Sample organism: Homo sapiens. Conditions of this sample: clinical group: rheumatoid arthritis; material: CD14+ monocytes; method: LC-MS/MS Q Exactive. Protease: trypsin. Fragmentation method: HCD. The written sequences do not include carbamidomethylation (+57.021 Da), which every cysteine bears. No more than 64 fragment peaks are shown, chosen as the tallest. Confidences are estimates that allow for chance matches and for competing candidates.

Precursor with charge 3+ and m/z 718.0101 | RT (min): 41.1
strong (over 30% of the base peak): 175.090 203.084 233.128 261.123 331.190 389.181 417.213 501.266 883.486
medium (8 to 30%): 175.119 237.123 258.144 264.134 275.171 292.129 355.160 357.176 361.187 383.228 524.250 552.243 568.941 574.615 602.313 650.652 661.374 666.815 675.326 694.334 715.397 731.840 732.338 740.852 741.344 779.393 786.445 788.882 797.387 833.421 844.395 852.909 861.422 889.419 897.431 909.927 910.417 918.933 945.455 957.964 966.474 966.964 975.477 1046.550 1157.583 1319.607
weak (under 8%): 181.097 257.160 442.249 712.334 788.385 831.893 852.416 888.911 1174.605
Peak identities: y(1) at 175.119 | y(5) at 661.374 | y(5) 2+ at 331.190 | y(7) at 833.421 | y(7) 2+ at 417.213 | y(12) 2+ at 675.326 | y(13) 2+ at 740.852 | y(14) 2+ at 797.387 | y(15) 2+ at 861.422 | y(16) 2+ at 918.933 | y(17) 2+ at 975.477 | y(17) 3+ at 650.652 | y(18) 3+ at 694.334 | b(2) at 203.084 | b(12) at 1319.607 | y(3)-NH3 at 442.249 | y(12)-NH3 2+ at 666.815 | y(13)-H2O 2+ at 731.840 | y(13)-NH3 2+ at 732.338 | y(14)-H2O 2+ at 788.385 | y(14)-NH3 2+ at 788.882 | y(15)-H2O 2+ at 852.416 | y(15)-NH3 2+ at 852.909 | y(16)-H2O 2+ at 909.927 | y(16)-NH3 2+ at 910.417 | y(17)-H2O 2+ at 966.474 | y(17)-NH3 2+ at 966.964 | a(2) at 175.090 | p-NH3 3+ at 712.334 | int LDQ at 357.176
Rank 1: AMLDQLMGTSRDGDTTRQR, probability 99%
PTMs: none; Chemical formula: C84H146N30O32S2; Measured neutral mass: 2151.008 Da